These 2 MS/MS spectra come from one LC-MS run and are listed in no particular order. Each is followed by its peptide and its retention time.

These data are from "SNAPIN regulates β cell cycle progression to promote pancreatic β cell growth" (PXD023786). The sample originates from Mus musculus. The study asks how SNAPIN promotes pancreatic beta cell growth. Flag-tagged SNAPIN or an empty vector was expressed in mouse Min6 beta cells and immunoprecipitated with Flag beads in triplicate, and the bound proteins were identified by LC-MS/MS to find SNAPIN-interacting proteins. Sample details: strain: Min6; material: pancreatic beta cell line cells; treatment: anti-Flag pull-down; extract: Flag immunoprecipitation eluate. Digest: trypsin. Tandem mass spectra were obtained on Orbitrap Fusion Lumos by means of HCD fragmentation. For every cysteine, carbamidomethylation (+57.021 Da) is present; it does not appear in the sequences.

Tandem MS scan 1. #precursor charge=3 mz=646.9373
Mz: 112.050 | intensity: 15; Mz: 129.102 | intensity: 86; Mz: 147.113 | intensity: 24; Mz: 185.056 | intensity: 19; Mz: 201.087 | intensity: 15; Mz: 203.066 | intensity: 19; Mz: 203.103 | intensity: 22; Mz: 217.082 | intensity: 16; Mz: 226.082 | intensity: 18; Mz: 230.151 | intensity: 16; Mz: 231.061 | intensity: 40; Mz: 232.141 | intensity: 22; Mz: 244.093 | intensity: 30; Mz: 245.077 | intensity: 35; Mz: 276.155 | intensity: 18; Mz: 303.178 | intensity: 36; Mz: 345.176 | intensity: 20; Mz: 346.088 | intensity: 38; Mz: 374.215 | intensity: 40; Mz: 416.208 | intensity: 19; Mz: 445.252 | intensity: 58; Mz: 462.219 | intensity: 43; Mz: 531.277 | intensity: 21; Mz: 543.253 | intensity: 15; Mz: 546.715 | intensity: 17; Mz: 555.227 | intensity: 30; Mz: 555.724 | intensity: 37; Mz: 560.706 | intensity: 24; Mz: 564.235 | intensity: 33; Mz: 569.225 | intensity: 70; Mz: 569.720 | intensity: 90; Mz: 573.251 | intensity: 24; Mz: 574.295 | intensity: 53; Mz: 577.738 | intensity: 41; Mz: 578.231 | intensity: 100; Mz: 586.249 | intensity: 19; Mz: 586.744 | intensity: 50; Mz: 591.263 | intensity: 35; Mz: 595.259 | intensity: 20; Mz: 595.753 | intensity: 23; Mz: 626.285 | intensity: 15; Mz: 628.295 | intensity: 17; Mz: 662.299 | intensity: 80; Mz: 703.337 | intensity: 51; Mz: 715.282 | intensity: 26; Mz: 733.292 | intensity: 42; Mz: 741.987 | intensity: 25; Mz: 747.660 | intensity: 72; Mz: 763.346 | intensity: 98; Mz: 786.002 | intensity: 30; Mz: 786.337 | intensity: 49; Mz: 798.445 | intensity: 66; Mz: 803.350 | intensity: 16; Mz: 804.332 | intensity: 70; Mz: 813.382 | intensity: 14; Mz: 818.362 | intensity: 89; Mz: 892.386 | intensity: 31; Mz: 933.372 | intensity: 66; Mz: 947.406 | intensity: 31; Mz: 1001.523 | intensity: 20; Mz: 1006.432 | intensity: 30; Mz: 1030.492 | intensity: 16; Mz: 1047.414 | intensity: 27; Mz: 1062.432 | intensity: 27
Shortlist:
* RMQN[+0.9840]DSAENETAEGEEK | 90%
Assignments:
129.102 → y1-H2O
147.113 → y1
203.103 → y3²⁺
276.155 → y2
416.208 → b3
462.219 → y4
573.251 → y5-H2O
591.263 → y5
662.299 → y6
715.282 → b6-H2O
733.292 → b6
763.346 → y7
804.332 → b7
892.386 → y8
933.372 → b8
1006.432 → y9
1047.414 → b9
Eluted at 16.8 min

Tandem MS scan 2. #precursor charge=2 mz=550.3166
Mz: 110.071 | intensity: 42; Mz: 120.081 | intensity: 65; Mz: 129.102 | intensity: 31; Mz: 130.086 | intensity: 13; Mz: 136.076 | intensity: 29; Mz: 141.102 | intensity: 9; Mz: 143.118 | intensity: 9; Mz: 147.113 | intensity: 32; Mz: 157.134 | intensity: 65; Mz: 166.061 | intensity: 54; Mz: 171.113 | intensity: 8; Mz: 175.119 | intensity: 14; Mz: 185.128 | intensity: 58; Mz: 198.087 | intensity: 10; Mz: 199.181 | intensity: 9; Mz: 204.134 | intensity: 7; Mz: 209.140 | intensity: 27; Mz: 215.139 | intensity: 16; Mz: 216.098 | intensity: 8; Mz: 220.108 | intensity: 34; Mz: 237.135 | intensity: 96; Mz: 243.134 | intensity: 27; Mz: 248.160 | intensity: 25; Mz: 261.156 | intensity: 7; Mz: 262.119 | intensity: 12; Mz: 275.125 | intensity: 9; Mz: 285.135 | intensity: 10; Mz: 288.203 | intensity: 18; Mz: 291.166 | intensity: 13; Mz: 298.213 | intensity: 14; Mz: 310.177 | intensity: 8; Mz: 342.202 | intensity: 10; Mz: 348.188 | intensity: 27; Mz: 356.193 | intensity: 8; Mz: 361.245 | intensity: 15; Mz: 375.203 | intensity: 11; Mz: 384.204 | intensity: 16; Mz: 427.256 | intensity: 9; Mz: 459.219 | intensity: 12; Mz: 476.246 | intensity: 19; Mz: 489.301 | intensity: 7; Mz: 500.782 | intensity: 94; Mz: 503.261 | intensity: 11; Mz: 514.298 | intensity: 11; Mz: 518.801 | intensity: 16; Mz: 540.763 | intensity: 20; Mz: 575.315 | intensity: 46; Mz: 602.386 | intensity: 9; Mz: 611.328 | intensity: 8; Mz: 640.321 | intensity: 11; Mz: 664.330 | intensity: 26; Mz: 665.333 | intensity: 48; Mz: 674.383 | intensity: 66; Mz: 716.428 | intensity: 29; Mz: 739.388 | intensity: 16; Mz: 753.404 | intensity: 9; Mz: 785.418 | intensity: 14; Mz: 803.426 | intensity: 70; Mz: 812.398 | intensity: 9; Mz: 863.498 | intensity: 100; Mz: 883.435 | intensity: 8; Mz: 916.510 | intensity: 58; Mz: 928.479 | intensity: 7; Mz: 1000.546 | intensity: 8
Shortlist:
* VHFNLQLTK | 99%
Assignments:
110.071 → imm. H
120.081 → imm. F
129.102 → y1-H2O
130.086 → y1-NH3
147.113 → y1
209.140 → a2
237.135 → b2
248.160 → y2
356.193 → int NLQ
361.245 → y3
375.203 → int FNL
384.204 → b3
489.301 → y4
500.782 → y8²⁺
503.261 → int FNLQ
602.386 → y5
611.328 → b5
716.428 → y6
739.388 → b6
863.498 → y7
Eluted at 52.6 min